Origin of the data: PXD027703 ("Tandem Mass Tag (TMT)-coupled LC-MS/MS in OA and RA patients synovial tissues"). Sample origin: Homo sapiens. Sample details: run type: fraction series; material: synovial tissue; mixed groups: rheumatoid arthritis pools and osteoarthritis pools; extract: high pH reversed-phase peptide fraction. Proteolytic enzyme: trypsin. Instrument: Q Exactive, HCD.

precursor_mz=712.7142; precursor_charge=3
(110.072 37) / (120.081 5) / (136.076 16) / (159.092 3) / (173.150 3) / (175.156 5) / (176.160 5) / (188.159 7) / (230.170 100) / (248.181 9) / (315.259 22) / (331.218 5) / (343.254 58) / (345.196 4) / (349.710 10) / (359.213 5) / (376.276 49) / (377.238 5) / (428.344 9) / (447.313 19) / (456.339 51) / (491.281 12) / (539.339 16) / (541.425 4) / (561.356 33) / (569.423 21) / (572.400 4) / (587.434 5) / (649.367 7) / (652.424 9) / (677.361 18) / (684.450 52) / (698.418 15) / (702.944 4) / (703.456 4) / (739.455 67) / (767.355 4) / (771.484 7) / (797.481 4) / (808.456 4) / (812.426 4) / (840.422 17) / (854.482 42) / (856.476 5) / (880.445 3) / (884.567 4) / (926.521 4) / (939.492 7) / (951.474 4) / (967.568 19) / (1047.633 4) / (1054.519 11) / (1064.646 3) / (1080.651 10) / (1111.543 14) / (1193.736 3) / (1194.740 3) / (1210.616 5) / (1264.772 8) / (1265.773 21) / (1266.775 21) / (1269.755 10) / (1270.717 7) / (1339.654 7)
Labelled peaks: 376.276 y1 | 447.313 y2 | 561.356 y3 | 698.418 y4 | 349.710 y4^2 | 797.481 y5 | 926.521 y6 | 880.445 y13^2 | 377.238 b1 | 491.281 b2 | 677.361 b3 | 840.422 b4 | 939.492 b5 | 1054.519 b6 | 1111.543 b7 | 1210.616 b8 | 1339.654 b9 | 649.367 a3 | 812.426 a4 | 110.072 H immonium | 120.081 F immonium | 136.076 Y immonium | 159.092 W immonium | 230.170 tag ion
Candidate peptides:
1. (tmt)-FNWYVDGVEVHNAK(tmt) [99%]
Mods: a TMT 6/10/11-plex tag on the N-terminus and a TMT 6/10/11-plex tag on K14
Formula: C94[13C]8H148N22[15N]2O26
Calculated monoisotopic mass: 2135.1206 Da
Mass error: +0.1 ppm
Share of listed intensity explained: 43%
Bond coverage: 13 of 13
Probable co-eluting peptide: (tmt)-ILIDSIYK(tmt) (2+, m/z 711.95): 456.339 b2 | 539.339 y2 | 569.423 b3 | 652.424 y3 | 684.450 b4 | 739.455 y4 | 771.484 b5 | 854.482 y5 | 884.567 b6 | 967.568 y6 | 1047.633 b7 | 1080.651 y7